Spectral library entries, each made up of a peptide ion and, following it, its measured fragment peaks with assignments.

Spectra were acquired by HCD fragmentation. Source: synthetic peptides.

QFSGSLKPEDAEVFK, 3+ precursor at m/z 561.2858
129.102 = 31 y1-H2O;
231.113 = 44;
248.139 = 29 a2;
259.108 = 21 b2-NH3;
276.134 = 27 b2;
346.139 = 25 b3-NH3;
385.151 = 11;
386.202 = 12;
463.574 = 40;
467.729 = 100 y8^2;
469.577 = 59 y13^3;
472.183 = 15;
490.193 = 15 b5-NH3;
531.777 = 47 y9^2;
543.604 = 22;
549.278 = 17;
549.608 = 86;
555.283 = 999 p-H2O^3;
556.277 = 14;
585.268 = 17;
588.320 = 45 y10^2;
593.327 = 12 y5;
602.287 = 12 b6-H2O;
603.280 = 11 b6-NH3;
631.836 = 72 y11^2;
651.343 = 13 y12-H2O^2;
660.346 = 129 y12^2;
694.854 = 19 y13-H2O^2;
703.862 = 235 y13^2;
708.357 = 12 y6;
730.389 = 12 b7-H2O;
735.486 = 33;
777.395 = 27 y14^2;
832.913 = 27;
934.453 = 54 y8
Confidence: near certain

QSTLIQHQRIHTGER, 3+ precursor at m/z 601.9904
129.102 = 57;
159.077 = 15 internal-TG;
166.061 = 16;
186.123 = 16;
216.098 = 17 b2;
234.124 = 12;
234.145 = 17;
251.150 = 39 internal-IH;
288.119 = 22 internal-TGE;
413.203 = 12 b4-NH3;
457.682 = 30;
458.182 = 37;
498.771 = 16 y8^2;
560.253 = 14;
560.755 = 26;
563.591 = 12;
563.923 = 38;
567.300 = 32 y9^2;
584.314 = 13;
589.984 = 24;
590.314 = 70;
592.748 = 13;
592.792 = 47;
595.607 = 16;
595.988 = 521 p-H2O^3;
596.318 = 999 p-NH3^3;
631.329 = 47 y10^2;
663.368 = 14;
687.871 = 52 y11^2;
744.412 = 25 y12^2;
776.352 = 25;
776.853 = 54;
784.343 = 17;
784.847 = 22;
794.937 = 87 y13^2;
809.365 = 11;
837.877 = 24;
838.454 = 25 y14^2;
914.358 = 26;
915.355 = 35
Confidence: near certain

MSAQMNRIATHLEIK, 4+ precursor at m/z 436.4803
120.081 = 167;
129.102 = 216 y1-H2O;
130.086 = 68 y1-NH3;
131.082 = 231 internal-SA-CO;
146.064 = 95;
147.113 = 133 y1;
159.077 = 162 internal-SA;
191.085 = 170 a2;
219.080 = 95 b2;
260.197 = 218 y2;
424.481 = 111;
424.732 = 115;
432.232 = 70;
432.480 = 73;
457.589 = 314;
479.267 = 113;
479.597 = 175;
485.270 = 232 y12^3;
502.325 = 100 y4;
506.612 = 152;
508.949 = 493 y13^3;
531.956 = 114;
532.286 = 160;
537.960 = 999 y14^3;
541.288 = 75;
541.335 = 89;
549.298 = 116;
570.835 = 114;
597.411 = 93;
597.855 = 138 y10^2;
606.354 = 213;
633.324 = 103;
637.353 = 88;
663.372 = 611 y11^2;
676.839 = 208;
685.879 = 211;
718.889 = 203 y12-NH3^2;
727.401 = 594 y12^2;
740.434 = 84 y6;
743.394 = 93
Confidence: near certain